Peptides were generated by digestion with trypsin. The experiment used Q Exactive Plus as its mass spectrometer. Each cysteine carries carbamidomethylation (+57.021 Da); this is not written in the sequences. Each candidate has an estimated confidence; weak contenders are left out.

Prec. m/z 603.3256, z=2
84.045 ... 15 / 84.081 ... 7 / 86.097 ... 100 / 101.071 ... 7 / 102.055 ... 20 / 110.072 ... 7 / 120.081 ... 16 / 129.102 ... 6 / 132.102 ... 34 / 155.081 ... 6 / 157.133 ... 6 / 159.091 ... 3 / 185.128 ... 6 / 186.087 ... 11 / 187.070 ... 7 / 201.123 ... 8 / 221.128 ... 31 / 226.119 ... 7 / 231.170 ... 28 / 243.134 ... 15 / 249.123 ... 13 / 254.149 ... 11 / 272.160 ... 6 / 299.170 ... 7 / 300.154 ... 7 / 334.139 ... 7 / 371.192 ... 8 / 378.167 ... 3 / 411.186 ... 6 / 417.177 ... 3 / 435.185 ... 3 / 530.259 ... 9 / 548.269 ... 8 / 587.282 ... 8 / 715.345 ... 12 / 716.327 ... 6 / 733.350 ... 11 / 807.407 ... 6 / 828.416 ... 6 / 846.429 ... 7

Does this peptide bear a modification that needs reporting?
No modification to report.

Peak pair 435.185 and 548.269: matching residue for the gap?
Delta = 113.084; match: leucine or isoleucine (L/I) (residue mass 113.084).

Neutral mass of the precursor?
It is 1204.637 Da, since (m/z − 1.00728) × 2 gives that value.

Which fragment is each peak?
132.102 = y1, 231.170 = y2, 249.123 = b2, 378.167 = b3, 435.185 = b4, 548.269 = b5, 733.350 = b7, 846.429 = b8, 417.177 = b4-H2O, 530.259 = b5-H2O, 587.282 = b6-H2O, 715.345 = b7-H2O, 716.327 = b7-NH3, 828.416 = b8-H2O, 221.128 = a2, 186.087 = internal GQ, 187.070 = internal EG, 243.134 = internal LE, 299.170 = internal LGQ, 300.154 = internal EGL, 334.139 = internal FEG, 371.192 = internal QLE, 84.045 = imm E-H2O, 86.097 = imm L/I, 101.071 = imm Q, 102.055 = imm E, 120.081 = imm F

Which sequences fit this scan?
#1 TFEGLGQLEVL 99%

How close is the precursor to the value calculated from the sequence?
+2.2 ppm, based on a calculated m/z of 603.3243.

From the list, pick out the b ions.
b2, b3, b4, b5, b7 and b8.